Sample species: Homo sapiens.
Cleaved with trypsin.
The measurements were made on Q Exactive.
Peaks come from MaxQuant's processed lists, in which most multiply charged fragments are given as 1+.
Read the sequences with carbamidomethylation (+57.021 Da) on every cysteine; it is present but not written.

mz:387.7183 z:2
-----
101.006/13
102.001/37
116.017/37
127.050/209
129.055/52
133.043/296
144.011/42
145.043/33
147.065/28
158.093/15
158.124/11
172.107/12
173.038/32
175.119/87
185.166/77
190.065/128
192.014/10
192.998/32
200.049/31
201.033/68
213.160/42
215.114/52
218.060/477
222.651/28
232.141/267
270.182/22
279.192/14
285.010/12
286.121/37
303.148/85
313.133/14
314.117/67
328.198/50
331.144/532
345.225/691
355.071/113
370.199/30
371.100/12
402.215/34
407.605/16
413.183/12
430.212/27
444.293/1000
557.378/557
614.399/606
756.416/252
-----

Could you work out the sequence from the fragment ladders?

From precursor m/z 387.7183 and charge 2+, the neutral mass comes to 773.422 Da.

Reading the y ions from the C-terminus, with water plus a proton (19.018) as the start:
y1 175.119: +156.101 = R
y2 232.141: +57.022 = G
y3 345.225: +113.084 = L/I
y4 444.293: +99.068 = V
y5 557.378: +113.085 = L/I
y6 614.399: +57.021 = G
From the last y ion to the whole peptide (MH+): 160.03 = C(+57.02)

b ions, from the N-terminus, starting at a proton (1.007):
b2 218.060: +217.053 = a gap that may be C(+57.02) + G (this step gives no order)
b3 331.144: +113.084 = L/I
b4 430.212: +99.068 = V
The last b ion falls 326.21 short of MH+ minus water, which corresponds to an unresolved gap

The peptide assignment is CGLVIGR, for which the calculated mass is 773.422 Da. The steps do not tell L from I, so the letters chosen there are not shown by the ladders.

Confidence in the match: 0.99
Fragment assignments:
ion	m/z
y4	444.293
y3	345.225
y6	614.399
y5	557.378
b3	331.144
b2	218.060
a1	133.043
y2	232.141
a2	190.065
y1	175.119
a3	303.148
LV-CO internal	185.166
y2-NH3	215.114
y3-NH3	328.198
LV internal	213.160
a4	402.215
b2-H2O	200.049
y4++	222.651
b4	430.212
GLV internal	270.182
y1-NH3	158.093
y5++	279.192
b3-H2O	313.133